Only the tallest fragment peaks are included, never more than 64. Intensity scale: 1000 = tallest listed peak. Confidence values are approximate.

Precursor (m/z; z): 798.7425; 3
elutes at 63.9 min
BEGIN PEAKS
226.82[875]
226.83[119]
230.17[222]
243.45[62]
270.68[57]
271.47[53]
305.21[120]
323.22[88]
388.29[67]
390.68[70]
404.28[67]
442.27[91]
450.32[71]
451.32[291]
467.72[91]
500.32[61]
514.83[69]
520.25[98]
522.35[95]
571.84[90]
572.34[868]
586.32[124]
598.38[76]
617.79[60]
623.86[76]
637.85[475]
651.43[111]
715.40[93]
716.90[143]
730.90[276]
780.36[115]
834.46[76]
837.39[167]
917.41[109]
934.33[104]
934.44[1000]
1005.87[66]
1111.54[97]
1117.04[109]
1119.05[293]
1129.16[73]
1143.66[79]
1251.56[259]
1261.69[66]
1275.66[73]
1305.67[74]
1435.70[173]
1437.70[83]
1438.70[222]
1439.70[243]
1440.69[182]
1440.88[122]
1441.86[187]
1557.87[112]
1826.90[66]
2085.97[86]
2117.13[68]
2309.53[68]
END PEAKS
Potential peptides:
- (tmtpro)-K(tmtpro)AGYDMWPGPYGSGGSR	very likely
PTMs: a TMTpro tag on the N-terminus and a TMTpro tag on K1; Calculated mass: 2393.2083 Da; Mass error: -1.1 ppm; Explained intensity: 40%; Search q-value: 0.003; Observed mass: 2393.206 Da; Termini: one end was not made by the enzyme; Stretches of unproven order: K1-Y4, P10-Y11, G12-R17
Fragment annotation: 305.21 [tag ion], 390.68 [y8^2], 467.72 [y10^2], 514.83 [b4^2], 520.25 [y6], 572.34 [b5^2], 637.85 [b6^2], 730.90 [b7^2], 780.36 [y8], 837.39 [y9], 917.41 [y10-NH3], 934.44 [y10], 1143.66 [b5], 1251.56 [y12]

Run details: Proteins were subjected to digestion with trypsin. Acquisition instrument: Orbitrap Fusion Lumos.